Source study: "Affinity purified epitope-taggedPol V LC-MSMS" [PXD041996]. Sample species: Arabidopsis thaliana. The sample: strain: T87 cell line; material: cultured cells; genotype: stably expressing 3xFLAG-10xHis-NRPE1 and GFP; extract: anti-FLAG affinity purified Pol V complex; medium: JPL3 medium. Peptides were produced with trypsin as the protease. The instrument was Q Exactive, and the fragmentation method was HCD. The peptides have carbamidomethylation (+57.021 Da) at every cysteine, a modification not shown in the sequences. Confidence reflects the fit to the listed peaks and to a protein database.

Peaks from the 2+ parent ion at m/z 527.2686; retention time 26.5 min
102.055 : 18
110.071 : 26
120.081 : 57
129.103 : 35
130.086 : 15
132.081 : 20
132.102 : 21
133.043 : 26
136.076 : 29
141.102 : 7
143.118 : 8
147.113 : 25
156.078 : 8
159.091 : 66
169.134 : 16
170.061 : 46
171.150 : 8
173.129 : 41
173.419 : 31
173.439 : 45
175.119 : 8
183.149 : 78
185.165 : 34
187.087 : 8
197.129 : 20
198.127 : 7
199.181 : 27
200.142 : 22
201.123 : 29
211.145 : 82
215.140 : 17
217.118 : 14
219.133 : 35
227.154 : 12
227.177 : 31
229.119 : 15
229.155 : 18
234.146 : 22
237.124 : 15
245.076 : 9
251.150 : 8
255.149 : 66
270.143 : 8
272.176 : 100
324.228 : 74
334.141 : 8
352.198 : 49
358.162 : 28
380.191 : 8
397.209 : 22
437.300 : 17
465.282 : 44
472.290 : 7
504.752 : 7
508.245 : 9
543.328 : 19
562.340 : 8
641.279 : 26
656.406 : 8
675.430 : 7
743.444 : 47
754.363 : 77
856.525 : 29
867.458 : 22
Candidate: WILDEYSK
Estimated probability: 95%
Next best: none
Formula: C50H72N10O15
Error: +4.5 ppm
Explained intensity: 28%
Bond coverage: 5 of 7
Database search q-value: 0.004
Neutral mass: 1052.523 Da
Termini: one end was not made by the enzyme
Order not shown by the fragments: W1-I2, D4-E5
Fragment annotation:
102.055	Imm-E
129.103	y(1)-H2O
130.086	y(1)-NH3
136.076	Imm-Y
147.113	y(1)
159.091	Imm-W
217.118	y(2)-NH3
234.146	y(2)
272.176	a(2)
358.162	int. LDE
397.209	y(3)
508.245	y(4)-H2O
641.279	y(5)
754.363	y(6)